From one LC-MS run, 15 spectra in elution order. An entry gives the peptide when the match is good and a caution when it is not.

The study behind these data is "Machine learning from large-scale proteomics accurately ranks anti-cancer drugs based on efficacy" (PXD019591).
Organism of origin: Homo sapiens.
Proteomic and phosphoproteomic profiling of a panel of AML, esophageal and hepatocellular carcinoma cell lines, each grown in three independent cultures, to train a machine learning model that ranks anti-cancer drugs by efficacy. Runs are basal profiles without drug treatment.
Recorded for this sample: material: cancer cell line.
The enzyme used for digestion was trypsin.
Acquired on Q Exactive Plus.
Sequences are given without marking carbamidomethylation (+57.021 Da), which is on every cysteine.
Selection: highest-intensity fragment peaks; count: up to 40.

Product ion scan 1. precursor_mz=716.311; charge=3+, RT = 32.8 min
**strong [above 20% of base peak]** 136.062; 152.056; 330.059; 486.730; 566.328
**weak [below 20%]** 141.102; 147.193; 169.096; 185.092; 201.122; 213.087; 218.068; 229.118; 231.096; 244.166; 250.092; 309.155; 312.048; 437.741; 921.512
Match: ETPRPEGGS[+79.9663]PSPAGT[+79.9663]PPQPK (confidence 0.35); ETPRPEGGSPS[+79.9663]PAGT[+79.9663]PPQPK (confidence 0.15); ET[+79.9663]PRPEGGSPSPAGT[+79.9663]PPQPK (confidence 0.05)
The fragments leave the site open.
Labelled peaks (best match):
- b2-H2O, 213.087
- b2, 231.096
- y2, 244.166
- y9-H3PO4 2+, 437.741
- y9 2+, 486.730
- y5, 566.328

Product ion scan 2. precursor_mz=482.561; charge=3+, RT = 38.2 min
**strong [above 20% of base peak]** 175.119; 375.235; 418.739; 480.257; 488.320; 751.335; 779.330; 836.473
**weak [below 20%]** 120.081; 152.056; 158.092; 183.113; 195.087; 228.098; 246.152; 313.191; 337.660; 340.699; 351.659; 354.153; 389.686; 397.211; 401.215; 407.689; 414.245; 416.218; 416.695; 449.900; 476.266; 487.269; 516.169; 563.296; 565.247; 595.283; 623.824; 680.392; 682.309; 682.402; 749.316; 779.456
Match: TGS[+79.9663]FHGPGHISLR (confidence 0.95)
Mods: phosphorylation on S3; Chemical formula: C60H93N20O20P; Calculated mass: 1444.6613 Da; Share of listed intensity explained: 42%; Cleavages seen: 8 of 12; Protein match: Rho GTPase-activating protein 7 (DLC1, Q96QB1)
Labelled peaks:
- imm. F, 120.081
- y1-NH3, 158.092
- y1, 175.119
- internal-HG, 195.087
- b3-H3PO4, 228.098
- y5 2+, 313.191
- y3, 375.235
- y8 2+, 418.739
- p-H3PO4 3+, 449.900
- y9 2+, 487.269
- y4, 488.320
- y12-H3PO4 2+, 623.824
- y6, 682.402
- y7, 779.456
- y8, 836.473

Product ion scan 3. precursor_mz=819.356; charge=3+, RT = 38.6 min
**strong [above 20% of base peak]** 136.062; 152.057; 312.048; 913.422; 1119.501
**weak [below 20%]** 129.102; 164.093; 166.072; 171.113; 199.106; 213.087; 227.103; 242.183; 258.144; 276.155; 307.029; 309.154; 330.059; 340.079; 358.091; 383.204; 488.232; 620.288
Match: LKETCVSGEDPTQGADLS[+79.9663]PDEK (confidence 0.60)
Labelled peaks:
- y1-H2O, 129.102
- b2, 242.183
- y2-H2O, 258.144
- y2, 276.155
- y4, 488.232
- y12-H3PO4 2+, 620.288
- y9-H3PO4, 913.422
- b10, 1119.501

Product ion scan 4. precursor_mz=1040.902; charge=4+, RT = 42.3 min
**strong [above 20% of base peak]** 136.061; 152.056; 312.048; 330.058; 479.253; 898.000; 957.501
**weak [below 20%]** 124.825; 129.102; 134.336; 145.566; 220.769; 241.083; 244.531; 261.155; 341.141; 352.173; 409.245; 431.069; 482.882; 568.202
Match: DDEAHLQEDQGEEECFHDCSAS[+79.9663]FEEEPGADKVENK (confidence 0.30); DDEAHLQEDQGEEECFHDCS[+79.9663]ASFEEEPGADKVENK (confidence 0.30)
The fragments leave the site open.
Labelled peaks (best match):
- y1-H2O, 129.102
- y2, 261.155
- b6 2+, 341.141
- y9 2+, 479.253
- b5, 568.202
- y9, 957.501

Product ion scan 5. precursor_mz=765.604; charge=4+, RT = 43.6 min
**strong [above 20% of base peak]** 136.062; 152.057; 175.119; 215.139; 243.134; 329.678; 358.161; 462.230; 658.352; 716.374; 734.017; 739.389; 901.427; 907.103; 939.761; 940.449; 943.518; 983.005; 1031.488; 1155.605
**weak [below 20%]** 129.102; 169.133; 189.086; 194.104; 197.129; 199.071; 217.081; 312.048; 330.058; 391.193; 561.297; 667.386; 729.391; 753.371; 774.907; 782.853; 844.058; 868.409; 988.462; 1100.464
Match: LEDTAGDTGHSSLEAPRS[+79.9663]PDTLAPVASER (confidence 0.99)
Mods: phosphorylation on S18; Chemical formula: C123H200N37O52P; Calculated mass: 3058.3881 Da; Share of listed intensity explained: 64%; Cleavages seen: 12 of 28; Protein match: CBP80/20-dependent translation initiation factor (CTIF, O43310)
Labelled peaks:
- internal-PV-CO, 169.133
- y1, 175.119
- internal-DT-CO, 189.086
- internal-PV, 197.129
- internal-DT-H2O, 199.071
- a2, 215.139
- internal-DT, 217.081
- b2, 243.134
- y6 2+, 329.678
- b3, 358.161
- y3, 391.193
- y4, 462.230
- y5, 561.297
- y6, 658.352
- y7, 729.391
- y20 3+, 734.017
- y14-H3PO4 2+, 739.389
- y15-H3PO4 2+, 774.907
- y24 3+, 844.058
- y26 3+, 901.427
- y27 3+, 939.761
- y9, 943.518
- y19-H3PO4 2+, 983.005
- b21-H2O 2+, 1100.464
- y11, 1155.605

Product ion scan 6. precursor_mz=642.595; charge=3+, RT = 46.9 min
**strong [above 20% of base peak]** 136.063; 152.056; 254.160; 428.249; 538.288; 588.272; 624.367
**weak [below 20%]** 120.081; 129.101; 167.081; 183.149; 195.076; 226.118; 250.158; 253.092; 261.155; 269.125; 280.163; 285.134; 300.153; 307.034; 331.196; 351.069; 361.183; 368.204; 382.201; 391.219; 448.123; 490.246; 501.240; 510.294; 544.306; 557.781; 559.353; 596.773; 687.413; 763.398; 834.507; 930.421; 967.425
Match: RPHFPQFS[+79.9663]YSAS[+79.9663]GRE (confidence 0.80); RPHFPQFS[+79.9663]YS[+79.9663]ASGRE (confidence 0.10)
The fragments leave the site open.
Protein match: RAC-gamma serine/threonine-protein kinase (AKT3, Q9Y243)
Labelled peaks (best match):
- imm. F, 120.081
- b2, 254.160
- y3, 361.183
- b6 2+, 382.201
- b3, 391.219
- b8-H3PO4 2+, 490.246
- y5-H3PO4, 501.240
- a4, 510.294
- b4, 538.288
- y6-H3PO4, 588.272
- b6, 763.398

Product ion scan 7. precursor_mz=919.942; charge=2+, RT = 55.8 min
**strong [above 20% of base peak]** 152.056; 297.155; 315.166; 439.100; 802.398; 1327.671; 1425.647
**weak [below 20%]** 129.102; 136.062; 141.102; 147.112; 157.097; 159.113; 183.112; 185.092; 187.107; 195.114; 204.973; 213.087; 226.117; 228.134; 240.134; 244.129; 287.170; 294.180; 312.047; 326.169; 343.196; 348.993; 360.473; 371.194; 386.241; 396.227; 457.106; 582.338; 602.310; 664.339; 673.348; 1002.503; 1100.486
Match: VSVGAPDLSLEASEGS[+79.9663]IK (confidence 0.80); VSVGAPDLSLEAS[+79.9663]EGSIK (confidence 0.15)
The fragments leave the site open.
Protein match: Neuroblast differentiation-associated protein AHNAK (AHNAK, Q09666)
Labelled peaks (best match):
- y1-H2O, 129.102
- y1, 147.112
- internal-VG, 157.097
- a2, 159.113
- internal-PD-CO, 185.092
- b2, 187.107
- internal-PD, 213.087
- internal-GAP, 226.117
- internal-VGA, 228.134
- internal-SVG, 244.129
- internal-SVGA, 315.166
- internal-PDL, 326.169
- b4, 343.196
- y4-H3PO4, 386.241
- b5-H2O, 396.227
- y6-H3PO4, 602.310
- y13-H3PO4 2+, 664.339
- y7-H3PO4, 673.348
- y8-H3PO4, 802.398
- y10-H3PO4, 1002.503
- y10, 1100.486
- y13-H3PO4, 1327.671
- y13, 1425.647

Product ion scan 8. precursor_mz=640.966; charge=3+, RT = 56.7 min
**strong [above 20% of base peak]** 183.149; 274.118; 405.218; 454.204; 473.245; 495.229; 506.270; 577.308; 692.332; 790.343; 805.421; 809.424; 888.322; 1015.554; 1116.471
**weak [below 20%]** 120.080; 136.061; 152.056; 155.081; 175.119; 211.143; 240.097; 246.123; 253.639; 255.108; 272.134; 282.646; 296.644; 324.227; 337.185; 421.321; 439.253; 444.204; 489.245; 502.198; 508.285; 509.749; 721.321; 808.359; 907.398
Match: DRPGS[+79.9663]PESPLLDAPFSR (confidence 0.99)
Mods: phosphorylation on S5; Chemical formula: C80H126N23O30P; Calculated mass: 1919.8779 Da; Share of listed intensity explained: 63%; Cleavages seen: 8 of 16; Protein match: Protein Shroom3 (SHROOM3, Q8TF72)
Labelled peaks:
- imm. F, 120.080
- internal-PG, 155.081
- y1, 175.119
- internal-PL-CO, 183.149
- internal-PL, 211.143
- y4 2+, 253.639
- b2-NH3, 255.108
- b2, 272.134
- b6-H3PO4 2+, 296.644
- internal-PLL, 324.227
- internal-PLLD, 439.253
- y4-NH3, 489.245
- b5-H3PO4, 495.229
- b9 2+, 502.198
- y4, 506.270
- y9 2+, 508.285
- b10-H3PO4 2+, 509.749
- y5, 577.308
- y6, 692.332
- b7-H3PO4, 721.321
- y7, 805.421
- b8-H3PO4, 808.359
- b8-H2O, 888.322
- y9, 1015.554
- b10, 1116.471

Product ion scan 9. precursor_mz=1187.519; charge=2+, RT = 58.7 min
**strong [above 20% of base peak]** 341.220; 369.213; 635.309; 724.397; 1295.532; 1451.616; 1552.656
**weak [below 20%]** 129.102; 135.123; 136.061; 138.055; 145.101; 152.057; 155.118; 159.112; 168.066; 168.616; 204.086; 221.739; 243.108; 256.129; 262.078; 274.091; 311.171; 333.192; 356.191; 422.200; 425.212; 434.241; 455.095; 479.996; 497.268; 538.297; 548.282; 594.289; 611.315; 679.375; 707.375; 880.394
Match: SVS[+79.9663]IQNITGVGNDENMSNTWK (confidence 0.55); S[+79.9663]VSIQNITGVGNDENMSNTWK (confidence 0.45)
The fragments leave the site open.
Protein match: A-kinase anchor protein 13 (AKAP13, Q12802)
Labelled peaks (best match):
- y1-H2O, 129.102
- a2, 159.112
- internal-QN, 243.108
- b3-H3PO4, 256.129
- y2, 333.192
- internal-IQN, 356.191
- b4-H3PO4, 369.213
- y3, 434.241
- b5-H3PO4, 497.268
- y4, 548.282
- b6-H3PO4, 611.315
- y5, 635.309
- b7-H3PO4, 724.397
- y7, 880.394
- y11, 1295.532
- y13, 1451.616
- y14, 1552.656

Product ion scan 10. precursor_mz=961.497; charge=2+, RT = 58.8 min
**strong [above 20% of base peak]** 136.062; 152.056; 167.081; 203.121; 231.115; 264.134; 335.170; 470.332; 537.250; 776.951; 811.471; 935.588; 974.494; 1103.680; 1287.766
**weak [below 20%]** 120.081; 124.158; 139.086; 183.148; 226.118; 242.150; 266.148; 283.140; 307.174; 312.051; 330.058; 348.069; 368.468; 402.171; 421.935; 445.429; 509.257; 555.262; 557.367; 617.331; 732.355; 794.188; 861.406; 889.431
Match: MAS[+79.9663]PPAPSPAPPAISPIIK (confidence 0.90)
Mods: phosphorylation on S3; Chemical formula: C85H141N20O26PS; Calculated mass: 1920.9784 Da; Share of listed intensity explained: 44%; Cleavages seen: 6 of 18; Protein match: Cdc42 effector protein 1 (CDC42EP1, Q00587)
Labelled peaks:
- internal-PPA, 266.148
- y4, 470.332
- b6-H3PO4, 537.250
- y5, 557.367
- y16 2+, 776.951
- y17-H3PO4 2+, 811.471
- b10-H3PO4, 889.431
- y9, 935.588
- y11, 1103.680
- y13, 1287.766

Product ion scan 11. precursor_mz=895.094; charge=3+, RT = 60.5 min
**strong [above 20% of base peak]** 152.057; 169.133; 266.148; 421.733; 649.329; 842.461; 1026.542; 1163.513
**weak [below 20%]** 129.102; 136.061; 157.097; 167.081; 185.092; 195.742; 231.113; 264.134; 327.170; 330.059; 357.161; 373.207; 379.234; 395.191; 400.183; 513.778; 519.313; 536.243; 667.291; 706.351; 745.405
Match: SNS[+79.9663]PPALGPEACPVSLPSPPEASTLK (confidence 0.50); S[+79.9663]NSPPALGPEACPVSLPSPPEASTLK (confidence 0.35)
The fragments leave the site open.
Protein match: Sharpin (SHARPIN, Q9H0F6)
Labelled peaks (best match):
- y1-H2O, 129.102
- internal-PS-CO, 157.097
- internal-PS-H2O, 167.081
- internal-PS, 185.092
- internal-PPA, 266.148
- y7 2+, 373.207
- internal-PPAL, 379.234
- internal-PPEA, 395.191
- y8 2+, 421.733
- y10 2+, 513.778
- y5, 519.313
- b6-H3PO4, 536.243
- b7-H3PO4, 649.329
- b8-H3PO4, 706.351
- y7, 745.405
- y8, 842.461
- y10, 1026.542
- b12-H3PO4, 1163.513

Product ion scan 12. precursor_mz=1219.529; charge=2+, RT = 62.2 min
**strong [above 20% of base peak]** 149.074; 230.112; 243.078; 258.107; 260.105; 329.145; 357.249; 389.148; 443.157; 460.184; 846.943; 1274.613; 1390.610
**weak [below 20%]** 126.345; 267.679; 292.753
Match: MQEAMTQEVSDVFSDTTT[+79.9663]PIK (confidence 0.50); MQEAMTQEVSDVFS[+79.9663]DTTTPIK (confidence 0.20); MQEAMTQEVSDVFSDT[+79.9663]TTPIK (confidence 0.10); MQEAMTQEVSDVFSDTT[+79.9663]TPIK (confidence 0.10)
The fragments leave the site open.
Protein match: Vinculin (VCL, P18206)
Labelled peaks (best match):
- internal-TQ, 230.112
- b2-NH3, 243.078
- internal-QE, 258.107
- b2, 260.105
- internal-QEA, 329.145
- y3, 357.249
- b3, 389.148
- b4-NH3, 443.157
- b4, 460.184
- y12, 1390.610

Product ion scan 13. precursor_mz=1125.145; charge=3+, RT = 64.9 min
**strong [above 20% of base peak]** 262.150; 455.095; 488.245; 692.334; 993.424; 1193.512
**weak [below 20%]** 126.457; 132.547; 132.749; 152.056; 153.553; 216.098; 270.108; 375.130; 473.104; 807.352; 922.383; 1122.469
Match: SQLQALHIGLDS[+79.9663]SSIGS[+79.9663]GPGDAEADDGFPESR (confidence 0.15); SQLQALHIGLDSS[+79.9663]SIGS[+79.9663]GPGDAEADDGFPESR (confidence 0.15); SQLQALHIGLDS[+79.9663]SS[+79.9663]IGSGPGDAEADDGFPESR (confidence 0.15); SQLQALHIGLDS[+79.9663]S[+79.9663]SIGSGPGDAEADDGFPESR (confidence 0.15)
The fragments leave the site open.
Labelled peaks (best match):
- b2, 216.098
- y2, 262.150
- internal-PGD, 270.108
- y4, 488.245
- y6, 692.334
- y7, 807.352
- y8, 922.383
- y9, 993.424
- y10, 1122.469
- y11, 1193.512

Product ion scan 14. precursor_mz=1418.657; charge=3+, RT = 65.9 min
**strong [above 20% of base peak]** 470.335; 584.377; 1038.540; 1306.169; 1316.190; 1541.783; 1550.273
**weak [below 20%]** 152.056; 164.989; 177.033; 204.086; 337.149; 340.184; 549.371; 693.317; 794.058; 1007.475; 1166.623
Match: unidentified

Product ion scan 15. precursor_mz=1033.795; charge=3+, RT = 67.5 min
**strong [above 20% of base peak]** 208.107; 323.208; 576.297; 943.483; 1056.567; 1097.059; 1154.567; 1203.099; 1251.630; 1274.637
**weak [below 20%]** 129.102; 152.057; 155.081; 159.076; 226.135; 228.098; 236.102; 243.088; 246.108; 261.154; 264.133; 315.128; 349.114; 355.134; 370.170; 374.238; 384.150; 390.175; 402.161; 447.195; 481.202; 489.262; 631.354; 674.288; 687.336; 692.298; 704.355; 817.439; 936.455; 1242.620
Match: TGSSS[+79.9663]PPGGPPKPGSQLDSMLGS[+79.9663]LQSDLNK (confidence 0.75); TGSS[+79.9663]SPPGGPPKPGSQLDSMLGS[+79.9663]LQSDLNK (confidence 0.10)
The fragments leave the site open.
Protein match: Paxillin (PXN, P49023)
Labelled peaks (best match):
- y1-H2O, 129.102
- internal-PG, 155.081
- b2, 159.076
- b3-H2O, 228.098
- b3, 246.108
- y2, 261.154
- b4-H2O, 315.128
- internal-PPK, 323.208
- internal-PGSQ, 370.170
- y3, 374.238
- b5-H3PO4, 402.161
- y4, 489.262
- y5, 576.297
- y6-NH3, 687.336
- y6, 704.355
- y7, 817.439
- y18-H3PO4 2+, 936.455
- y9-H3PO4, 943.483
- y10-H3PO4, 1056.567
- y24-H3PO4 2+, 1203.099
- y25-H3PO4 2+, 1251.630
- y12-H3PO4, 1274.637